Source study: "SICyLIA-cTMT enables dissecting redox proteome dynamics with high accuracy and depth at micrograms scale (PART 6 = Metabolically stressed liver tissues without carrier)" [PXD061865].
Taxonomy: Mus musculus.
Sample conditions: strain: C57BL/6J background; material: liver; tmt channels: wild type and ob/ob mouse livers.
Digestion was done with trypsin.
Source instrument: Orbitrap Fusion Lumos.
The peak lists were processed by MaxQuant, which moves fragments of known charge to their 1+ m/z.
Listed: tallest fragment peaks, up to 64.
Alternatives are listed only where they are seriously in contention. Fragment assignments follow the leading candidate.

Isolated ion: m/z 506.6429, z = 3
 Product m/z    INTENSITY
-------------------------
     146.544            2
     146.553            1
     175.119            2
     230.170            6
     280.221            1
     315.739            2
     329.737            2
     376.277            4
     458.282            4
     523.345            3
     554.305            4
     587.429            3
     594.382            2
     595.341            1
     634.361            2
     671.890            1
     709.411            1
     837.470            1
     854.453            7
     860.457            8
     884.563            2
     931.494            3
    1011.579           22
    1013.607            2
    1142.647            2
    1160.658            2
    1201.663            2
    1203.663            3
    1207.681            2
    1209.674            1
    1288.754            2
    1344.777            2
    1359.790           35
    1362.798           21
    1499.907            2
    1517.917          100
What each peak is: tag ion (230.170), b2++ (329.737), y1 (376.277), b1 (587.429), y3 (634.361), y5 (860.457), b4 (884.563), y6 (931.494), b5 (1013.607), b6 (1142.647), precursor (1517.917)
What it could be:
- (tmt)-K(tmt)APEEEK(tmt) - 90%
Molecular formula: C59[13C]12H119N12[15N]3O20
Precursor mass error: -0.0 ppm
Bonds covered: 5 of 6
Organism: Mus musculus
Observed mass: 1516.907 Da
Residues the ladder does not order: P3-E4